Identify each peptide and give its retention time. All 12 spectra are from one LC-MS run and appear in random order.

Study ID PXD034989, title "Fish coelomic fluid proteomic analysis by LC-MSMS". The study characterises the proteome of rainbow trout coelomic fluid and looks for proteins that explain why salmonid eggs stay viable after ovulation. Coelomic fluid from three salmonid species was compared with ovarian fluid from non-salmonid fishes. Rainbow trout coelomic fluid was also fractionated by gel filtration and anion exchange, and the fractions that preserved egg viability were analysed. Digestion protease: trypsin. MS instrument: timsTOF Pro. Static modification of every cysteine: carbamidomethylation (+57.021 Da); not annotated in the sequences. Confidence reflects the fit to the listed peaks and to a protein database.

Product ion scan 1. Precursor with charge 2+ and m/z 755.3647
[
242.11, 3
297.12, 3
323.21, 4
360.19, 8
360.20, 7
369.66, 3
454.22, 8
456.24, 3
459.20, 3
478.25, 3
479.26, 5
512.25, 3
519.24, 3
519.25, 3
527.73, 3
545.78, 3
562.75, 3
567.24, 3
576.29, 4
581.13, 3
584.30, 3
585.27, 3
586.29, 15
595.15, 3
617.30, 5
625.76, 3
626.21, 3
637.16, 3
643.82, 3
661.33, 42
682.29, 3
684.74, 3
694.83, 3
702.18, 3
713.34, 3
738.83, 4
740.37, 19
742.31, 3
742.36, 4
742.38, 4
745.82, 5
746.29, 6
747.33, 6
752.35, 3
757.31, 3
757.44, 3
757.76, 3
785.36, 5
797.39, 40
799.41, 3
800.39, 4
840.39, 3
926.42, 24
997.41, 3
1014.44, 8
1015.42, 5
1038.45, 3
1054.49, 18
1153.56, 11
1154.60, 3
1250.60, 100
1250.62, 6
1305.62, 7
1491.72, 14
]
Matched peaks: y13^2 (661.33); y8 (797.39); y9 (926.42); y7 (740.37); y10 (1054.49); y5 (586.29); y11 (1153.56); y12-NH3^2 (617.30); b5 (456.24); b7 (713.34); b8-H2O (752.35); y10-NH3^2 (519.24); b6 (584.30); b3-H2O (242.11)
Top candidate: STAPVQEGPGPEGQR
Certainty: near certain, 99%
Elution time: 17.0 minutes

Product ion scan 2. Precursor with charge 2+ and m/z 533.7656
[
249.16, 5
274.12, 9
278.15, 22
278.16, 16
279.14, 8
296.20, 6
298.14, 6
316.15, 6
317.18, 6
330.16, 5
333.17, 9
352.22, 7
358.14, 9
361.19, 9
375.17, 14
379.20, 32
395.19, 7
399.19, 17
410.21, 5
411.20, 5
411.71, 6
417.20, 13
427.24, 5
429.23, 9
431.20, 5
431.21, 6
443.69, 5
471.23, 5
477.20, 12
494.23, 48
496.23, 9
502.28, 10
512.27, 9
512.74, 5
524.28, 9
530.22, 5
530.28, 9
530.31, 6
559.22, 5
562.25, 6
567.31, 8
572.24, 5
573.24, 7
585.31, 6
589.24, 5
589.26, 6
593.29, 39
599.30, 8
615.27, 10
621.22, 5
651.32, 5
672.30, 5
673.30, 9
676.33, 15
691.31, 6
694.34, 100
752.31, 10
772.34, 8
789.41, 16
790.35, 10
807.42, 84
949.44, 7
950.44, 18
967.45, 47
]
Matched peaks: y6 (694.34); y7 (807.42); y4 (494.23); y8 (967.45); y5 (593.29); y3 (379.20); y2 (278.15); y8-NH3 (950.44); y7-H2O (789.41); y6-H2O (676.33); int(CLT) (375.17); y4-NH3 (477.20); y3-H2O (361.19); int(LTVD) (429.23); int(CL) (274.12); y8-H2O (949.44); int(TVD) (316.15); int(TVD-H2O) (298.14)
Top candidate: VCLTVDTMK
Certainty: near certain, 99%
Elution time: 38.1 minutes

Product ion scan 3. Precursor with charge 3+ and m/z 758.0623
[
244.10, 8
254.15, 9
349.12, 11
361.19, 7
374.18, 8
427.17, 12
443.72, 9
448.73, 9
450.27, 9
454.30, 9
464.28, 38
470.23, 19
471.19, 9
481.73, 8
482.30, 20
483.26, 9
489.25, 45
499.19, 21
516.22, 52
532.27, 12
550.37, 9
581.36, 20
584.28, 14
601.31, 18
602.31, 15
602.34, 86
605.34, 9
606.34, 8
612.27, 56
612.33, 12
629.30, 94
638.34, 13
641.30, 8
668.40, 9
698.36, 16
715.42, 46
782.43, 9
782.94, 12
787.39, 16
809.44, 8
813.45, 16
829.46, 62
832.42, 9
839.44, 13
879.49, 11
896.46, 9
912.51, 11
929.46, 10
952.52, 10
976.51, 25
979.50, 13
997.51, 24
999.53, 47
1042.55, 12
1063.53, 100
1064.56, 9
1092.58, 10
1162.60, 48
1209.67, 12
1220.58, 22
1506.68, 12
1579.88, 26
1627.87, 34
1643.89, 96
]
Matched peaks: y8 (1063.53); y14 (1643.89); b6 (629.30); y4 (602.34); y6 (829.46); b6-NH3 (612.27); b5 (516.22); y9 (1162.60); y8-CH4SO (999.53); y5 (715.42); y3 (489.25); y14-CH4SO (1579.88); y7 (976.51); b10 (997.51); b5-NH3 (499.19); int(PIGTLV) (581.36); y14-H2O^2 (813.45); b8 (839.44); y10^2 (638.34); b10-H2O (979.50); b12 (1209.67); y8^2 (532.27); int(SM(+15.99)N) (349.12); b11-H2O (1092.58); b9 (896.46); y2 (361.19)
Top candidate: SAGWNIPIGTLVSM(+15.99)NLIQWR
Certainty: near certain, 99%
Elution time: 96.8 minutes

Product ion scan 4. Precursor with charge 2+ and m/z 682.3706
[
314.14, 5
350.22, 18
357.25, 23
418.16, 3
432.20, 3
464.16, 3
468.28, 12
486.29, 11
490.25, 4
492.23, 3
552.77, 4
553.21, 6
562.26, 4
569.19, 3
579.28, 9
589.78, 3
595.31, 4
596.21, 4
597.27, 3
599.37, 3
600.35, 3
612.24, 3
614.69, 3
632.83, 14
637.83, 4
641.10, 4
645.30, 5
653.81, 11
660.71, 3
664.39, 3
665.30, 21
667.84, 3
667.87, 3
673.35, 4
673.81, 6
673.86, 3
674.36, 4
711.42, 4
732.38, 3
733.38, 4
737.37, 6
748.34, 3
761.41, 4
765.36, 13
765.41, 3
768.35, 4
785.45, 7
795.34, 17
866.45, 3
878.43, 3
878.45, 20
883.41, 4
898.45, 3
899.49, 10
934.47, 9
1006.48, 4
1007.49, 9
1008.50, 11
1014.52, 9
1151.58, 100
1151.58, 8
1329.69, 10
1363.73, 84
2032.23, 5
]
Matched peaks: prec (1363.73); y3 (357.25); b7 (878.45); b3 (350.22); y10^2 (632.83); b6 (765.36); y4-H2O (468.28); y4 (486.29); b8 13C (1008.50); y7 (899.49); b5 (579.28); b8 (1007.49); y8 (1014.52); y9 (1151.58); y6 (785.45); int(HDNW) (553.21); a6 (737.37); b5-NH3 (562.26); b9^2 (552.77); b6-NH3 (748.34); y5 (599.37); prec-NH3^2 (673.86)
Top candidate: VLHDNWIEPLK
Certainty: near certain, 99%
Elution time: 39.0 minutes

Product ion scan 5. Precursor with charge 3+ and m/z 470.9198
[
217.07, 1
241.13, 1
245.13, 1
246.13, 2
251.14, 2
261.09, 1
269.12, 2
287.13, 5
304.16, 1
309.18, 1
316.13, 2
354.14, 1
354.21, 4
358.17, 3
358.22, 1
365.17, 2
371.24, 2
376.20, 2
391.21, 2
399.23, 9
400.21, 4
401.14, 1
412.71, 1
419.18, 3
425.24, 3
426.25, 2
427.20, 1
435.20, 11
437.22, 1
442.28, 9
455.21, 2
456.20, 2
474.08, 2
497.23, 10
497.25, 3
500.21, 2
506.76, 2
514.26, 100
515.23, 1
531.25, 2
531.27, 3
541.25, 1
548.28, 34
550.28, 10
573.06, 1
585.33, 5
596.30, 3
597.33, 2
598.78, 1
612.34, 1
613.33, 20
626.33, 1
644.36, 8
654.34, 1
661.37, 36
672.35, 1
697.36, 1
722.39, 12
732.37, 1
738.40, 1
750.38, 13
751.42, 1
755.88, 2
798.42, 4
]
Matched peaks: b4 (514.26); y5 (661.37); y4 (548.28); b5 (613.33); b6 (750.38); a6 (722.39); y3 (435.20); b4-NH3 (497.23); b3 (399.23); a5 (585.33); y2-NH3 (287.13); y6 (798.42); b5-NH3 (596.30); a3 (371.24); y8^2 (506.76); y2 (304.16); int(LM) (245.13); int(LLM) (358.22); b6-H2O (732.37); int(ME) (261.09)
Top candidate: RIEDVHLLMER
Certainty: near certain, 99%
Elution time: 39.9 minutes

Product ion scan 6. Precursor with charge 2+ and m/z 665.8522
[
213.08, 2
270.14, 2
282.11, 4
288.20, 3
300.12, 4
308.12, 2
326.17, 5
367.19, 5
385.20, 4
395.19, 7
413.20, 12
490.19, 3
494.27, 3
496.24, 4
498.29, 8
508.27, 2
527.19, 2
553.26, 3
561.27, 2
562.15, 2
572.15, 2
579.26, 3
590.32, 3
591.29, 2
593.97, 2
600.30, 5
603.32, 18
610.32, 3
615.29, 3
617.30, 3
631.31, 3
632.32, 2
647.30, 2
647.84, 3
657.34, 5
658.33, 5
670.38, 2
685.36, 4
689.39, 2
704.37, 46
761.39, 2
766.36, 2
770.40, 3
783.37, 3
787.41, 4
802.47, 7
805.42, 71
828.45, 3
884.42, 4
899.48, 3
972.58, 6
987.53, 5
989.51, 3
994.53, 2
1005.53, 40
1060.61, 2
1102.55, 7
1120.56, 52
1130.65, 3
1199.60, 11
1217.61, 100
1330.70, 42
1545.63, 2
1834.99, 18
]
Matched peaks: y10 (1217.61); y6 (805.42); y9 (1120.56); y5 (704.37); prec (1330.70); y8 (1005.53); y4 (603.32); b4 (413.20); y10-H2O (1199.60); b4-H2O (395.19); y9-H2O (1102.55); b3 (326.17); y10-H2O^2 (600.30); y8-H2O (987.53); prec-NH3^2 (657.34); int(PDS-H2O) (282.11); y6-H2O (787.41); a4 (385.20); int(PDS) (300.12); int(PDSLTT) (615.29); y2 (288.20); y8-H2O^2 (494.27); b5-H2O (508.27)
Top candidate: LPDSLTTWEIR
Certainty: near certain, 99%
Another precursor seems to contribute: SLASGLIVLTGSGR [z=2] - y6 (590.32); y7 (689.39); y8 (802.47); y10 (972.58); y12 (1130.65)
Elution time: 70.3 minutes

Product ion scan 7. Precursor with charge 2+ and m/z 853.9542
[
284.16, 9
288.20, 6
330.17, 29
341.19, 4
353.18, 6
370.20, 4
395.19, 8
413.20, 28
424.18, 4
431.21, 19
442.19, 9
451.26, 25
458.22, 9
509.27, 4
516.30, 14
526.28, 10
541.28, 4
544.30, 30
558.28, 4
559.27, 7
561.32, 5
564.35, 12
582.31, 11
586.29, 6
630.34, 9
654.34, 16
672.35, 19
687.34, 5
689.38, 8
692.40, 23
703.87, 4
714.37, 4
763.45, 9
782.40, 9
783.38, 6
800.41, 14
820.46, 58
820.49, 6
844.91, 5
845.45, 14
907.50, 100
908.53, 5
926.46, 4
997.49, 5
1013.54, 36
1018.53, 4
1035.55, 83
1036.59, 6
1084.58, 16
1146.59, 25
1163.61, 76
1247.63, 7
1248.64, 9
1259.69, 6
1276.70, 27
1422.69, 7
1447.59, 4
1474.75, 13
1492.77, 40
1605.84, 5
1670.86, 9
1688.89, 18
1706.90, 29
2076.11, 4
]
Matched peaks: y8 (907.50); y9 (1035.55); y10 (1163.61); y7 (820.46); y13 (1492.77); b5 (544.30); prec (1706.90); int(LSE) (330.17); b4-H2O (413.20); y11 (1276.70); y10-NH3 (1146.59); y3 (451.26); y5 (692.40); b6 (672.35); b4 (431.21); b6-H2O (654.34); prec-NH3^2 (845.45); b7 (800.41); a5 (516.30); y13-H2O (1474.75); y4 (564.35); y10^2 (582.31); b5-H2O (526.28); y6 (763.45); y11-NH3^2 (630.34); b3-H2O (284.16); b7-H2O (782.40); int(SELQ) (458.22); b7-NH3 (783.38); y2 (288.20); b10-H2O (997.49); y14 (1605.84); y9-NH3 (1018.53); b9-H2O (926.46); int(LQQ) (370.20); y9-H2O^2 (509.27)
Top candidate: TLSELQQSGAQLYLR
Certainty: near certain, 99%
Another precursor seems to contribute: DGSTVYAPFDVTLHGK [z=2] - y3 (341.19); y9 (1013.54); y10 (1084.58); y11 (1247.63)
Elution time: 63.2 minutes

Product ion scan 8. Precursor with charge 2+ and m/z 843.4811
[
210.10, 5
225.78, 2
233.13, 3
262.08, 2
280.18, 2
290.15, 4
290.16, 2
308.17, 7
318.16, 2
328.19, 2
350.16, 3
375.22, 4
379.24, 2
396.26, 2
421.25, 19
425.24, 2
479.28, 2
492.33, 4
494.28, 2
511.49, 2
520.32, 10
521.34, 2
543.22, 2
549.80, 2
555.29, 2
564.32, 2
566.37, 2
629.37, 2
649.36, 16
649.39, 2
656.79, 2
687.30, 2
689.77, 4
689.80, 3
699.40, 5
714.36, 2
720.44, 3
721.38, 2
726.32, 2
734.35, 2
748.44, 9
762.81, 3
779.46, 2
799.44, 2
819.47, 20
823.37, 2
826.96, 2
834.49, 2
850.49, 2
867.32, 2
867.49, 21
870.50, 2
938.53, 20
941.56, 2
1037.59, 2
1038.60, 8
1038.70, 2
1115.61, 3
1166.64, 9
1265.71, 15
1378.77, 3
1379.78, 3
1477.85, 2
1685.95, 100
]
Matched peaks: prec (1685.95); y9 (867.49); b8 (819.47); y10 (938.53); b4 (421.25); b6 (649.36); y13 (1265.71); b5 (520.32); y12 (1166.64); b7 (748.44); b3 (308.17); y7 (699.40); a5 (492.33); y3 (375.22); y14 13C (1379.78); a7 (720.44); b12 (1115.61); y14 (1378.77); y15 (1477.85); y11 (1037.59); prec-H2O^2 (834.49); a3 (280.18); b3-H2O (290.16); b10^2 (494.28); y9-H2O^2 (425.24)
Top candidate: HAVIVEVAPAAGPVVEK
Certainty: near certain, 99%
Elution time: 48.2 minutes

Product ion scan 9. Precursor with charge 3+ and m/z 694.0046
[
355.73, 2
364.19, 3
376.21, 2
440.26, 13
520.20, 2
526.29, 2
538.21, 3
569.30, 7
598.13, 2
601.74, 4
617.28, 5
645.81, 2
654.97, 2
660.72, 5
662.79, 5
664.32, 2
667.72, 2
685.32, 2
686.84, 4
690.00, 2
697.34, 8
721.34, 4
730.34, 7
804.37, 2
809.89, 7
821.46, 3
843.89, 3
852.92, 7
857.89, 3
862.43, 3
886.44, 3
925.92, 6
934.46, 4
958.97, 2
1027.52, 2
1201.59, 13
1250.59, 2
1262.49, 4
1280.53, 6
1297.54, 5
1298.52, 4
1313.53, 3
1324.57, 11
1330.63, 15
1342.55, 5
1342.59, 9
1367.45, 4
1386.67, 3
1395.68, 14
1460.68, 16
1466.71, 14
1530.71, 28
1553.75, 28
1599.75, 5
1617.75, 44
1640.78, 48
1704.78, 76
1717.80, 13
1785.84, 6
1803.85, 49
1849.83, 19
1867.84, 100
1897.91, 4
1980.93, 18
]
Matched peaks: y16 (1867.84); y15 (1704.78); y16-CH4SO (1803.85); y15-CH4SO (1640.78); y14 (1617.75); y14-CH4SO (1553.75); y13 (1530.71); y16-H2O (1849.83); y17 (1980.93); y11 (1330.63); y12-CH4SO (1395.68); y13-CH4SO (1466.71); y10 (1201.59); y4 (440.26); y12^2 (730.34); y16-NH3^2 (925.92); y14-H2O (1599.75); y12-H2O^2 (721.34); y7-NH3 (821.46); y15-H2O^2 (843.89)
Top candidate: VLYSSAEESEM(+15.99)ELRPAPR
Certainty: near certain, 99%
Elution time: 40.9 minutes

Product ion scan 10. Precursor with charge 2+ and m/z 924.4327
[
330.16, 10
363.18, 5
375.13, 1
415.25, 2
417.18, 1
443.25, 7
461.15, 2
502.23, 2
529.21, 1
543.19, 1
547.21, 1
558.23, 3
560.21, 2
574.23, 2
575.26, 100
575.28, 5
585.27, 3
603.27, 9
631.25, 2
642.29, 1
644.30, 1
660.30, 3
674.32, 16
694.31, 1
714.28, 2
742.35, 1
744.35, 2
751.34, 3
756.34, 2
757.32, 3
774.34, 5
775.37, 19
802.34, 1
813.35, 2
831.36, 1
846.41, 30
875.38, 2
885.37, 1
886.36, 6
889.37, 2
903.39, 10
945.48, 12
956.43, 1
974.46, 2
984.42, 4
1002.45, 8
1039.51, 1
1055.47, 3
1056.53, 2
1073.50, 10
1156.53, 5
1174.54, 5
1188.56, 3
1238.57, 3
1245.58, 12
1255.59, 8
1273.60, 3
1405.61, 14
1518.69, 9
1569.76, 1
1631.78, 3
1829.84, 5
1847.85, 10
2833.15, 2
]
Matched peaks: y5 (575.26); y8 (846.41); y7 (775.37); y6 (674.32); y13 (1405.61); y12 (1245.58); y9 (945.48); b3 (330.16); prec (1847.85); b8 (903.39); y14 (1518.69); b5 (603.27); b12-H2O (1255.59); b9 (1002.45); b4 (443.25); b8-NH3 (886.36); b11-H2O (1156.53); a5 (575.28); b7 (774.34); y3 (363.18); b11 (1174.54); b12 (1273.60); b6 (660.30); y15 (1631.78); b10-H2O (1055.47); b7-NH3 (757.32); y14-NH3^2 (751.34); b5-H2O (585.27); y5-NH3 (558.23); y11 (1188.56); a4 (415.25); a9 (974.46); int(CGNE) (461.15); int(DILC) (502.23); a8 (875.38); b8-H2O (885.37); y13-H2O^2 (694.31); b6-H2O (642.29)
Top candidate: TDILCGNEVATVPDMGR
Certainty: near certain, 99%
Elution time: 65.6 minutes

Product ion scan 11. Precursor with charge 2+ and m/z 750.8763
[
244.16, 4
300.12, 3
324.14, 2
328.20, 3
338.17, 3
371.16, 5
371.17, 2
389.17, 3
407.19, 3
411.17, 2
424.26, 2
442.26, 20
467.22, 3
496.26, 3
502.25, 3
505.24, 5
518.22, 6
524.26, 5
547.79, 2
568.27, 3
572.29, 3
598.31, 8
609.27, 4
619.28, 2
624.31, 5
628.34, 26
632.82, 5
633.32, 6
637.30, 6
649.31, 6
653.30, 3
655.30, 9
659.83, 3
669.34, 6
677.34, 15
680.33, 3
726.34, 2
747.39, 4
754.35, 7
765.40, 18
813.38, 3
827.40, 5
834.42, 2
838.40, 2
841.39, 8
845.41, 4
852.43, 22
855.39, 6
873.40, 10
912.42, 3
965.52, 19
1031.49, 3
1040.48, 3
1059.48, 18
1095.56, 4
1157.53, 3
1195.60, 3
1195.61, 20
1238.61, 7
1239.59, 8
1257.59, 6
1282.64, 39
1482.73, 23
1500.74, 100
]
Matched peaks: prec (1500.74); y11 (1282.64); y5 (628.34); y7 (852.43); y4 (442.26); y10 (1195.61); y8 (965.52); b9 (1059.48); y6 (765.40); y12^2 (677.34); b8 (873.40); y10^2 (598.31); b8-H2O (855.39); b5-H2O (518.22); y11-H2O^2 13C (633.32); b6 (649.31); b11 (1257.59); y11-H2O^2 (632.82); int(LSHW) (524.26); y6-H2O (747.39); y2 (244.16); a8 (845.41); int(ELSH) (467.22); a9 (1031.49); b4 (407.19); y9^2 (547.79); y4-H2O (424.26); y7-H2O (834.42); int(SHW) (411.17)
Top candidate: FASTELSHWPTPK
Certainty: near certain, 99%
Elution time: 47.6 minutes

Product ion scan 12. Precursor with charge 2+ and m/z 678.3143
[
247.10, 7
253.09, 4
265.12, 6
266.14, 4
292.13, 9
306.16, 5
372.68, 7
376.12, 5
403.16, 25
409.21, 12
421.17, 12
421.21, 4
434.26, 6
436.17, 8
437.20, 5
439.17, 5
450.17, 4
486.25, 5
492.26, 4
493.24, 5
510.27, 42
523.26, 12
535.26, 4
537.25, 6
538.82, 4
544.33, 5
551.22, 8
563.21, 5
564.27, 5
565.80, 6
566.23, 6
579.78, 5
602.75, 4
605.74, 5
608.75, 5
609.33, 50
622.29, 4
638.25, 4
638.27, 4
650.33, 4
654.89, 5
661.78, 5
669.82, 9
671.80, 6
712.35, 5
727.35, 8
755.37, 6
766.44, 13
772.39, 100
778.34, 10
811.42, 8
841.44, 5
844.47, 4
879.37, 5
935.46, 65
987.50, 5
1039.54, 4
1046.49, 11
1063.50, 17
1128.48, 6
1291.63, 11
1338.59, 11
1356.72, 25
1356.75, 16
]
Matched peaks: y6 (772.39); y7 (935.46); y5 (609.33); y4 (510.27); b3-H2O (403.16); y8 (1063.50); y3 (409.21); y8-H2O^2 (523.26); b3 (421.17); y8-NH3 (1046.49); int(YQ) (292.13); a2 (265.12); y6-NH3 (755.37); b4-H2O (566.23); y4-NH3 (493.24); y4-H2O (492.26)
Top candidate: EYQYYVTAYR
Certainty: near certain, 99%
Elution time: 44.5 minutes